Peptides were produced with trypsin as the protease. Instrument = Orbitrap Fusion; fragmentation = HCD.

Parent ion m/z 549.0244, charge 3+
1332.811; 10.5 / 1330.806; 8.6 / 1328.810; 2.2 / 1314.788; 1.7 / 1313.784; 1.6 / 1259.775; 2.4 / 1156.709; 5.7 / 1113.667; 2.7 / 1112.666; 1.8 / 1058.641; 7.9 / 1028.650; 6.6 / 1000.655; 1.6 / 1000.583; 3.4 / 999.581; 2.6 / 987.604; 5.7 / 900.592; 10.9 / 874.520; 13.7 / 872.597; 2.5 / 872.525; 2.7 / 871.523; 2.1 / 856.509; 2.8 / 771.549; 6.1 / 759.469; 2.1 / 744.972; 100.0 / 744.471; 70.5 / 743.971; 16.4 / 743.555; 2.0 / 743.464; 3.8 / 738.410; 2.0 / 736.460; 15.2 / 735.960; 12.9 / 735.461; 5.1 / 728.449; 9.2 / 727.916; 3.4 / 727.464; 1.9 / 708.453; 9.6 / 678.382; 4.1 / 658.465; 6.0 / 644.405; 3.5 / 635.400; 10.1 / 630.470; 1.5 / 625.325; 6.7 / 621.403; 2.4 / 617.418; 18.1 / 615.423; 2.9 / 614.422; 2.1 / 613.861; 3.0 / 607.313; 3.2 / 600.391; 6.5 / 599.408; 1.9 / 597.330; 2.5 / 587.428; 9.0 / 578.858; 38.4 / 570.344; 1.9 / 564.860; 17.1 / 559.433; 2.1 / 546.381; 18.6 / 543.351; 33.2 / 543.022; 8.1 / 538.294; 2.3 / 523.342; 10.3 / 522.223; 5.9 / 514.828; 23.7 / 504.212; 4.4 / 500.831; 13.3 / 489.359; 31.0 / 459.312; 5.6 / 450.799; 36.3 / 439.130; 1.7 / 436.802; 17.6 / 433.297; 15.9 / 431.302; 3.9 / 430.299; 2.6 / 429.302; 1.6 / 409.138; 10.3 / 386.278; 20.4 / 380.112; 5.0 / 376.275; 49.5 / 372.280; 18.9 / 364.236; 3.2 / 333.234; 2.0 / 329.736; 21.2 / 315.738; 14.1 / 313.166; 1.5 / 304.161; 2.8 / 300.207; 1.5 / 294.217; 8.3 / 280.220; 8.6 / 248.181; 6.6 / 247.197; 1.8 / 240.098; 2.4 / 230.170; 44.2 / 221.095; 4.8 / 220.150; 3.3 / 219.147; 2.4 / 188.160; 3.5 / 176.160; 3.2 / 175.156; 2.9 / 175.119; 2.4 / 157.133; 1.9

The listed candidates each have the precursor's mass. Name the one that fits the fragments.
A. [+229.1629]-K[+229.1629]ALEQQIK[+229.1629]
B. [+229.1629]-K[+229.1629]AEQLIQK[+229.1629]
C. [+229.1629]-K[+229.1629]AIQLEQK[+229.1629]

Answer: A
b and y ions matched to peaks: 19 for A, 11 for B and 11 for C.

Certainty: 0.99
Peak labels:
mz,ion
376.275,y1+
230.170,cleaved tag
578.858,b6++
450.799,b4++
543.351,prec-NH3+++
489.359,y2+
514.828,b5++
329.736,b2++
386.278,b3++
617.418,y3+
874.520,y5+
900.592,b4+
635.400,b7++
728.449,y4-NH3+
587.428,b1+
294.217,b1++
543.022,prec-H2O+++
1058.641,y7+
1028.650,b5+
600.391,y3-NH3+
771.549,b3+
658.465,b2+
987.604,y6+
1156.709,b6+
856.509,y5-H2O+
872.597,a4+
559.433,a1+
743.555,a3+
599.408,y3-H2O+
570.344,b6-NH3++
727.464,y4-H2O+
1000.655,a5+
630.470,a2+